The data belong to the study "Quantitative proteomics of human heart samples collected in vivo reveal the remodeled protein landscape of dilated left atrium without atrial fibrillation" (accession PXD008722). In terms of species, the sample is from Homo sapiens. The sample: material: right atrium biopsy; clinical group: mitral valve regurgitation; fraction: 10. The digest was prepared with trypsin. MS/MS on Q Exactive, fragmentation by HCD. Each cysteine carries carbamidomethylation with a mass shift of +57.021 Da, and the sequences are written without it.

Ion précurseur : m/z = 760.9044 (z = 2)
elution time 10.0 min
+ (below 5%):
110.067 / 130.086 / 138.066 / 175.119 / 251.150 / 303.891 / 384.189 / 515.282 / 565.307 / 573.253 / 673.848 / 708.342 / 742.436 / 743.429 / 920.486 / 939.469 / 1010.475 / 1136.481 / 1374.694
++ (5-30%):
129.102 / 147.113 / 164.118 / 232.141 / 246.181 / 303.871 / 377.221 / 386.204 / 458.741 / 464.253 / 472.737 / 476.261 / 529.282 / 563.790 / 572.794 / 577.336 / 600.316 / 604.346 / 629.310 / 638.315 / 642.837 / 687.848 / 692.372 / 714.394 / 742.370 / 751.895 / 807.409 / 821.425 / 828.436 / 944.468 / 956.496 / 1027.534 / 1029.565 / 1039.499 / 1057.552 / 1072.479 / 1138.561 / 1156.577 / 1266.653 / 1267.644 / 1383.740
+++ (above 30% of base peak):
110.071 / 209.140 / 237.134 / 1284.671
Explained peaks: 110.071: imm(H) | 129.102: y(1)-H2O | 130.086: y(1)-NH3 | 147.113: y(1) | 209.140: a(2) | 237.134: b(2) | 246.181: y(2) | 251.150: int(HI) | 377.221: y(3) | 464.253: y(4) | 472.737: b(8)^2 | 476.261: b(4)-H2O | 529.282: b(9)^2 | 563.790: b(10)-H2O^2 | 565.307: b(5) | 572.794: b(10)^2 | 577.336: y(5) | 629.310: b(11)-H2O^2 | 638.315: b(11)^2 | 642.837: y(11)^2 | 687.848: b(12)^2 | 692.372: y(12)^2 | 714.394: y(6) | 751.895: precursor-H2O^2 | 807.409: b(7) | 828.436: y(7) | 939.469: y(8)-NH3 | 944.468: b(8) | 956.496: y(8) | 1027.534: y(9) | 1057.552: b(9) | 1138.561: y(10)-H2O | 1156.577: y(10) | 1266.653: y(11)-H2O | 1267.644: y(11)-NH3 | 1284.671: y(11) | 1374.694: b(12) | 1383.740: y(12)
Sequences that fit:
#1 HVKEAQNHISMVK - 99%
Molecular formula: C65H109N21O19S | Calculated mass: 1519.7929 Da | Precursor mass error: +0.9 ppm | Matched intensity: 82% | Bonds covered: 12 of 12 | Observed mass: 1519.794 Da | Order not fixed by the main ion series: none